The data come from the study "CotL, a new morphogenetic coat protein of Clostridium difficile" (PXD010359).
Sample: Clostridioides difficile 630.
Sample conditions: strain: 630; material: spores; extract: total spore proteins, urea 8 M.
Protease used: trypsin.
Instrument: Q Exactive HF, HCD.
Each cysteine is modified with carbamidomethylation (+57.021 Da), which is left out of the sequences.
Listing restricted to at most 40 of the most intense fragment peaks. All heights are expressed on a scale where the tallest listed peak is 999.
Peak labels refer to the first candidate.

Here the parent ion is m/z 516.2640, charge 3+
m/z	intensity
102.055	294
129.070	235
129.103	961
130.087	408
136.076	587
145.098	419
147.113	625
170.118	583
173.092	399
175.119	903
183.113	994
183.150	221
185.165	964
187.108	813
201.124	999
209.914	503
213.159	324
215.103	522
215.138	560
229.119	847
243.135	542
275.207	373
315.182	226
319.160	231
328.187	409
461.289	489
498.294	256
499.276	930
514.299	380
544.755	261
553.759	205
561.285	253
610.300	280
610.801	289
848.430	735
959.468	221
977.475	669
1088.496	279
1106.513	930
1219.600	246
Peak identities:
y1 +K: 147.113
y2 +K: 275.207
y3 +W: 461.289
y7: 848.430
y8 +E: 977.475
y9 +E: 1106.513
y9++: 553.759
y10 +I: 1219.600
y10++: 610.300
b2 +LD: 229.119
b3 +V: 328.187
y1-H2O: 129.103
y1-NH3: 130.087
y8-H2O: 959.468
y9-H2O: 1088.496
y9-H2O++: 544.755
a2: 201.124
imm E: 102.055
y10++ isotope: 610.801
Best match: LDVIEEGNTDWKK, 0.99
Mods: none
Chemical formula: C68H107N17O24
Calculated monoisotopic mass: 1545.7675 Da
Precursor mass error: +1.7 ppm
Bonds covered: 8 of 12
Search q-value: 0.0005
Protein match: DNA topoisomerase 1 (topA, Q18BD6)
Location: 532-544
Organism: Clostridioides difficile
Measured neutral mass: 1545.770 Da
Stretches of unproven order: L1-D2, G7-D10